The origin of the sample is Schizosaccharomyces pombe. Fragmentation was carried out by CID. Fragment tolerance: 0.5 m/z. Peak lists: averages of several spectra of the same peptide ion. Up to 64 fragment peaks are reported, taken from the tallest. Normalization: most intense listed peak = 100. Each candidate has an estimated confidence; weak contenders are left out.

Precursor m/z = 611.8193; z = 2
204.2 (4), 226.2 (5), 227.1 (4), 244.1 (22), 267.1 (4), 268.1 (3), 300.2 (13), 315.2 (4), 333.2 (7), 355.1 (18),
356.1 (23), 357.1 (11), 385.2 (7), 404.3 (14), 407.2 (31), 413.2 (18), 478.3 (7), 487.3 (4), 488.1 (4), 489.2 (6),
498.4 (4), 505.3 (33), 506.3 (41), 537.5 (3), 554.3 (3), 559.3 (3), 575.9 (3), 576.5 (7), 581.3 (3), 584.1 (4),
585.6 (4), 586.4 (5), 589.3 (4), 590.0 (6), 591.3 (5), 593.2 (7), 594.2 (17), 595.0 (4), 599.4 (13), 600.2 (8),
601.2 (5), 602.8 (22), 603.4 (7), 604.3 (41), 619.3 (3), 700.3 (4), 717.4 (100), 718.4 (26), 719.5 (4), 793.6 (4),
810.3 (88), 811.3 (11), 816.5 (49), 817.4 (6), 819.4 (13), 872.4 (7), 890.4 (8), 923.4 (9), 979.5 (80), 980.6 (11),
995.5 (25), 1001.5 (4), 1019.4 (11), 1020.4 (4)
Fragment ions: y2 = 204.2, y3 = 333.2, y4 = 404.3, y5 = 505.3, y6 = 604.3, y7 = 717.4, y8 = 816.5, y9 = 979.5, y10++ = 554.3, b2 = 244.1, b3 = 407.2, b4 = 506.3, b5 = 619.3, b6 = 718.4, b7 = 819.4, b8 = 890.4, b9 = 1019.4, y3-H2O = 315.2, y5-H2O = 487.3, y6-H2O = 586.4, b2-H2O = 226.2, b4-NH3 = 489.2, b8-H2O = 872.4, b9-H2O = 1001.5, a4 = 478.3, a5 = 591.3, parent-H2O++ = 602.8, b6 isotope = 719.5, y8 isotope = 817.4, y9 isotope = 980.6, b9 isotope = 1020.4
Peptide matches: {"DQYVIVTAEGK": "99%"}
Intensity explained: 63%; Protein: Translation machinery-associated protein 20 (tma20, P87313); Protein's organism: Schizosaccharomyces pombe; Order not shown by the fragments: G10-K11